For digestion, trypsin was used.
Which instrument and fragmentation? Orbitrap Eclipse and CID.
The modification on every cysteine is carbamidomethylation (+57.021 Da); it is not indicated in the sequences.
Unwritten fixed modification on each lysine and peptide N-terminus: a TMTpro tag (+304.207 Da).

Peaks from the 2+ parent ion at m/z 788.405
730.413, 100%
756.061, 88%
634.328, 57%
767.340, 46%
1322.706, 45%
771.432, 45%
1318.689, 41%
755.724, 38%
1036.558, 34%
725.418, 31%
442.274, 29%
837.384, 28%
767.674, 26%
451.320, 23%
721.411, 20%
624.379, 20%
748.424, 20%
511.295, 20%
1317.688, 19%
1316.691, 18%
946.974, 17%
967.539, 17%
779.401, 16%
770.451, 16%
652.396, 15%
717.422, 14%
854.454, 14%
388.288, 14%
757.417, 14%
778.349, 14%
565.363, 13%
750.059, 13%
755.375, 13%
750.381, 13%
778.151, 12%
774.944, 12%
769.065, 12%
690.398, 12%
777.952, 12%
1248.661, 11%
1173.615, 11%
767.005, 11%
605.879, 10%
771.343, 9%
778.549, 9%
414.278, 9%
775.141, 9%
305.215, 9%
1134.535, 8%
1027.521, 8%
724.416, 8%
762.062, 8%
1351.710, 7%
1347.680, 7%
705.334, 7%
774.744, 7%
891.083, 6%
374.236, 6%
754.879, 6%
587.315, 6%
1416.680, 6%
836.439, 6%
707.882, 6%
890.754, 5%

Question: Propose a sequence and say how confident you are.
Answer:
  HS(+79.97)LDSSNK (90%)
  HSLDS(+79.97)SNK (10%)

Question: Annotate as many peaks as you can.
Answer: 451.320 -> y1 | 565.363 -> y2 | 652.396 -> y3 | 854.454 -> y5 | 967.539 -> y6 | 1134.535 -> y7 | 442.274 -> b1 | 837.384 -> b4 | 721.411 -> y4-H2O | 836.439 -> y5-H2O | 1036.558 -> y7-H3PO4 | 511.295 -> b2-H3PO4 | 624.379 -> b3-H3PO4 | 1027.521 -> b7-H3PO4 | 414.278 -> a1 | 779.401 -> precursor-H2O++ | 305.215 -> tag ion

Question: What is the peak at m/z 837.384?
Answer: The identity of the m/z 837.384 peak is b4: the first 4 residues (HSLD), charge 1+.

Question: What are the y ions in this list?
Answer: y1, y2, y3, y5, y6 and y7.

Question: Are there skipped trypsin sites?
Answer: No site was missed.

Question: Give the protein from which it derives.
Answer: Zinc finger protein, putative (PF3D7_1317400, A0A5K1K928), residues 160 to 167.